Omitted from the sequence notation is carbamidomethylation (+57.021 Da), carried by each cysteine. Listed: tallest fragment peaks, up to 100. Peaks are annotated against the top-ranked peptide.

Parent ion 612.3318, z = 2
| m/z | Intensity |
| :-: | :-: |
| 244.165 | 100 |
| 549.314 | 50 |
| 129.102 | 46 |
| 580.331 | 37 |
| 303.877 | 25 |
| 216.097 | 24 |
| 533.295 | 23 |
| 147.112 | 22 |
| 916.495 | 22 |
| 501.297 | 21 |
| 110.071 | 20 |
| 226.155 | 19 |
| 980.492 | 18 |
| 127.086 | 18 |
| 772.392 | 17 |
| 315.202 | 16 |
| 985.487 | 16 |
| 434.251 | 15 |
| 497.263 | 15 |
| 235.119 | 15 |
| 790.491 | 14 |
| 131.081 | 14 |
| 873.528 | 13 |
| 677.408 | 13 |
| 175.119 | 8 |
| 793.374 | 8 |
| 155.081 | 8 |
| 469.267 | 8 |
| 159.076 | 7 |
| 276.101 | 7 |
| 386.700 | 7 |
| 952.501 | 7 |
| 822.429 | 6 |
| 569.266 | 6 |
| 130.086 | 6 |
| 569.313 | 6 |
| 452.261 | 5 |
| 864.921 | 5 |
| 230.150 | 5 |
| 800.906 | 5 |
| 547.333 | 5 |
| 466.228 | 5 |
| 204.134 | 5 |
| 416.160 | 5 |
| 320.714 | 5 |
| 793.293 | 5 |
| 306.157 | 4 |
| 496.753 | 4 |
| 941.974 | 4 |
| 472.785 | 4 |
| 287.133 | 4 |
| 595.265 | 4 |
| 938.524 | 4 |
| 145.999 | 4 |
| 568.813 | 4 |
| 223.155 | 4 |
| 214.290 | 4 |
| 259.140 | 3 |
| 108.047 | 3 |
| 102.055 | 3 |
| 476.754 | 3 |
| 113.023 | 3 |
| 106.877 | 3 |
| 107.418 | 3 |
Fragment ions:
mz,ion
110.071,imm. H
129.102,y1-H2O
130.086,y1-NH3
131.081,a2
147.112,y1
159.076,b2
216.097,b3
226.155,y2-H2O
235.119,internal PH
244.165,y2
259.140,a4
276.101,internal GAM(ox)
287.133,b4
306.157,internal PHA
315.202,y3
386.700,b8(2+)
416.160,b5-H2O
434.251,y4-H2O
452.261,y4
469.267,y8(2+)
501.297,y10-CH4SO(2+)
533.295,y10(2+)
549.314,y5
568.813,y11(2+)
580.331,prec-CH4SO(2+)
677.408,y6
790.491,y7
873.528,y8-CH4SO
916.495,b10-CH4SO
952.501,a10
980.492,b10
Proposed peptide: SAGAM(ox)LKPHAPK
Match probability: 99%
Modifications: oxidation on M5 | Calculated mass: 1222.6492 Da | Precursor error: -0.1 ppm | Backbone bonds with an ion: 11 of 11 | From protein: Proteasome adapter and scaffold protein ECM29 (ECPAS, Q5VYK3) | Residues: 1284-1295 | Taxon: Homo sapiens | Observed mass: 1222.649 Da

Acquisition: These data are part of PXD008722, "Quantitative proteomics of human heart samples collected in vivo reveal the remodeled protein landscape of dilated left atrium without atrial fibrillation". Material from Homo sapiens was analysed. Enzyme: trypsin. Run on Q Exactive, fragmented with HCD.